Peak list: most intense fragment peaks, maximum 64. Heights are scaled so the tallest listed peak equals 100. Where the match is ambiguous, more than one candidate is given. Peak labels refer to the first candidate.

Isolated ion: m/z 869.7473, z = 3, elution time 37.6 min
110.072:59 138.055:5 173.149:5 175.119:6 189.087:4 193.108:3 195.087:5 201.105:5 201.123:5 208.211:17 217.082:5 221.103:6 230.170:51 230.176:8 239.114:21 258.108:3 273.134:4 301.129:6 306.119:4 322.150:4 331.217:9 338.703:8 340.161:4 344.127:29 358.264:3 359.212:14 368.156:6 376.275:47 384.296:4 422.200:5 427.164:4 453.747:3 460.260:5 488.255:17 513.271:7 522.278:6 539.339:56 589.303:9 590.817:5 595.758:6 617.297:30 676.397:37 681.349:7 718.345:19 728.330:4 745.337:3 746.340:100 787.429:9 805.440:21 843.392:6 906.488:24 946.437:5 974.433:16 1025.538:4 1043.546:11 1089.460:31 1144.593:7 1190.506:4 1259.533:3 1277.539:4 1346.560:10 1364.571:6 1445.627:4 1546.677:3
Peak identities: 376.275 = y1, 539.339 = y2, 676.397 = y3, 338.703 = y3^2, 805.440 = y4, 906.488 = y5, 453.747 = y5^2, 1043.546 = y6, 522.278 = y6^2, 1144.593 = y7, 359.212 = b1, 488.255 = b2, 617.297 = b3, 746.340 = b4, 843.392 = b5, 974.433 = b6, 1089.460 = b7, 1190.506 = b8, 1277.539 = b9, 1364.571 = b10, 358.264 = y1-H2O, 787.429 = y4-H2O, 1025.538 = y6-H2O, 513.271 = y6-H2O^2, 728.330 = b4-H2O, 1259.533 = b9-H2O, 1346.560 = b10-H2O, 1445.627 = b11-H2O, 1546.677 = b12-H2O, 331.217 = a1, 460.260 = a2, 589.303 = a3, 718.345 = a4, 946.437 = a6, 189.087 = internal-TS, 201.123 = internal-VT, 217.082 = internal-DT, 221.103 = internal-TH-H2O, 239.114 = internal-TH, 273.134 = internal-HY-CO, 301.129 = internal-HY, 322.150 = internal-THT-H2O, 340.161 = internal-THT, 344.127 = internal-PMD, 368.156 = internal-HTE, 110.072 = Imm-H, 230.170 = intact tag
Plausible peptides:
1. [TMT6plex]-EEEEPMDTSSVTHTEHYK[TMT6plex] | confident, 99%
Modifications: a TMT 6/10/11-plex tag on the N-terminus and a TMT 6/10/11-plex tag on K18
Precursor error: -0.4 ppm
Bond coverage: 17 of 17
Observed mass: 2606.220 Da

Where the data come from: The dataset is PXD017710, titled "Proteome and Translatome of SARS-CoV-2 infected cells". The biological source of the sample is Homo sapiens. Sample details: run type: fraction series; material: cells; fraction: 3. Cleavage enzyme: trypsin. Spectra from Q Exactive HF, fragmentation method HCD.